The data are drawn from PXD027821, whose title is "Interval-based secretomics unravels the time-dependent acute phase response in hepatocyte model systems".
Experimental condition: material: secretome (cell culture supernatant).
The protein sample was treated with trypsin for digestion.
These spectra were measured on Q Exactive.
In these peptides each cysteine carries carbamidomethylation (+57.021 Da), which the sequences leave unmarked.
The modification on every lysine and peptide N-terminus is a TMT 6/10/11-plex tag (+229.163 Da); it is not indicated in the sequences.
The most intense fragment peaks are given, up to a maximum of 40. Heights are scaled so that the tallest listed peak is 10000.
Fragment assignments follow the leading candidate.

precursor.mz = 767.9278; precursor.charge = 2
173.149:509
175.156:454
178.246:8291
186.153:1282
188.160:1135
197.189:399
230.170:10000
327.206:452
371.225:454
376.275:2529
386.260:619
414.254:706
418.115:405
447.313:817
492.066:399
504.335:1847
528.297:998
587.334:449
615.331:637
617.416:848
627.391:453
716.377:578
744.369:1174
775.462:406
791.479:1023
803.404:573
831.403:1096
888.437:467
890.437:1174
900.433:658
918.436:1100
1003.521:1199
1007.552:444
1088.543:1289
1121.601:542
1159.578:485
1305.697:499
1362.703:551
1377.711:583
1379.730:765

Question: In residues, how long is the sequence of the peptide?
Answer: Length: 11 residues.

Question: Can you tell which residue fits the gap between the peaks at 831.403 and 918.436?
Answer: Peak-to-peak difference 87.033; matches serine (S), residue mass 87.032.

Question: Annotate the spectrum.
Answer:
mz,ion
376.28,y1 +K
447.31,y2 +A
504.34,y3 +G
617.42,y4 +L
791.48,y6 +SS
1007.55,y8 +SE
1121.60,y9 +N
414.25,b2 +PS
528.30,b3 +N
615.33,b4 +S
744.37,b5 +E
831.40,b6 +S
918.44,b7 +S
1088.54,b9 +LG
1159.58,b10 +A
900.43,b7-H2O
386.26,a2
587.33,a4
716.38,a5
803.40,a6
890.44,a7
230.17,cleaved tag

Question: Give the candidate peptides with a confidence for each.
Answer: PSNSESSLGAK
Posterior probability: 0.99
Other possibilities: none

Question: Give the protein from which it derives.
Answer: Nuclear speckle splicing regulatory protein 1 (NSRP1, Q9H0G5), residues 489 to 499.

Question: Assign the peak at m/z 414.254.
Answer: m/z: 414.254 | Ion: b2 | Description: the first 2 residues (PS), charge 1+

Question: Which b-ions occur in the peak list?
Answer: b2, b3, b4, b5, b6, b7, b9 and b10.

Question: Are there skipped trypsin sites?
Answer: Zero.